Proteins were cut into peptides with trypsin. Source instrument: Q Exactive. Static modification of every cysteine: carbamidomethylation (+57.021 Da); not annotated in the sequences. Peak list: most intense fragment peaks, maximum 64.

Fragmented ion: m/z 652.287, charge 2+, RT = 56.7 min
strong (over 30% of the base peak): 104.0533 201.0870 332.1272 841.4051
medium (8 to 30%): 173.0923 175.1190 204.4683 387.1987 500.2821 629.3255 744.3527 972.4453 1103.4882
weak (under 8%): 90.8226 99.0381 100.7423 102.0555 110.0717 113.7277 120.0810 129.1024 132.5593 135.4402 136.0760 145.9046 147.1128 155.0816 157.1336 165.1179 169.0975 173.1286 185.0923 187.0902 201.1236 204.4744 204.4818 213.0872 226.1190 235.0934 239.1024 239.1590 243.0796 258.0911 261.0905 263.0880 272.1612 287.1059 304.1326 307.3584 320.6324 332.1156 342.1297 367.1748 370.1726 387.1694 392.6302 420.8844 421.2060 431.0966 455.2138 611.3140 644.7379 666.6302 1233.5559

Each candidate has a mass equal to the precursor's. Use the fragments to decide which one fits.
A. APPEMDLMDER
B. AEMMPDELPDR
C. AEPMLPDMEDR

Choice B, AEMMPDELPDR.

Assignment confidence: 0.99
Peak identities: b2 201.09, y7 841.41, imm M 104.05, b3 332.13, a2 173.09, y1 175.12, y5 629.33, y8 972.45, y3 387.20, y4 500.28, y6 744.35, y9 1103.49, internal MM-CO 235.09, y3-NH3 370.17, internal PD 213.09, internal PDE 342.13, imm E 102.06, a3 304.13, internal MM 263.09, internal PDEL 455.21, internal EM-H2O 243.08, internal EM 261.09, internal PD-CO 185.09, y5-H2O 611.31, y7 2+ 421.21